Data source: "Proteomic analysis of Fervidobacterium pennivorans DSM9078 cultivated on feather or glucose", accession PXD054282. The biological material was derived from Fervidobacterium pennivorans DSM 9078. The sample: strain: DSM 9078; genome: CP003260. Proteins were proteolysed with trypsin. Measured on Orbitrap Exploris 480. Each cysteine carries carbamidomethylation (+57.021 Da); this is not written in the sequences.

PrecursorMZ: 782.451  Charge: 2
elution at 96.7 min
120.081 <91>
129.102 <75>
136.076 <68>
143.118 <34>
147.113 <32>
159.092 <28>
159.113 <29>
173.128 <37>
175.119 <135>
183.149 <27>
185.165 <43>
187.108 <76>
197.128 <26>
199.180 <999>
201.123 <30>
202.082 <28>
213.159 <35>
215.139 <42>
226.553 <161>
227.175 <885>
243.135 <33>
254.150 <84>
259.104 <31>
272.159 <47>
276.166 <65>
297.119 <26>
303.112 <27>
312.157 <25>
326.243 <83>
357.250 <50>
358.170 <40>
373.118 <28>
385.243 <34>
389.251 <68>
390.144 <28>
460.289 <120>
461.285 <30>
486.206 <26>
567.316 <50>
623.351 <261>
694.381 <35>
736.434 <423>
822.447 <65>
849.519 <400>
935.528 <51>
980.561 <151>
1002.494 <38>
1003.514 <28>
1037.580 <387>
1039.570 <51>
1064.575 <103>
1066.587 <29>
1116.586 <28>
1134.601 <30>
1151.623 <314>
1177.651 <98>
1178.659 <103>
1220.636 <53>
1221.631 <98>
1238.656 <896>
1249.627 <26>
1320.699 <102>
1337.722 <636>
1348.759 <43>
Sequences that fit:
#1 LIVSNGMILYALTR, probability 99%
Mods: none
Elemental formula: C71H122N18O19S
Calculated monoisotopic mass: 1562.8854 Da
Matched intensity: 80%
Cleavages seen: 12 of 13
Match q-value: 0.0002
Protein: Permease component of ribose/xylose/arabinose/galactoside ABC-type transporters (Ferpe_1692, H9UE07)
Protein positions: 335-348
Species: Fervidobacterium pennivorans
Neutral mass: 1562.887 Da
Stretches of unproven order: none
Peak annotations: Imm-Y = 136.076 | int. VS-CO = 159.113 | y1 = 175.119 | int. IV-CO = 185.165 | int. VS = 187.108 | a2 = 199.180 | int. SN = 202.082 | int. IV = 213.159 | b2 = 227.175 | int. SNG = 259.104 | y2 = 276.166 | int. NGM = 303.112 | b3 = 326.243 | int. VSNG = 358.170 | y3 = 389.251 | int. SNGM = 390.144 | y4 = 460.289 | b6-NH3 = 567.316 | y5 = 623.351 | y6 = 736.434 | y7 = 849.519 | y8 = 980.561 | y9 = 1037.580 | y10-NH3 = 1134.601 | y10 = 1151.623 | y11-H2O = 1220.636 | y11-NH3 = 1221.631 | y11 = 1238.656 | y12-NH3 = 1320.699 | y12 = 1337.722
Likely interfering peptide: LTGIIEIQFGTTIR, charge 2, m/z 781.45; its peaks: b2 = 215.139 | b3 = 272.159 | b4 = 385.243 | y7 = 822.447 | y8 = 935.528 | y9 = 1064.575 | y10 = 1177.651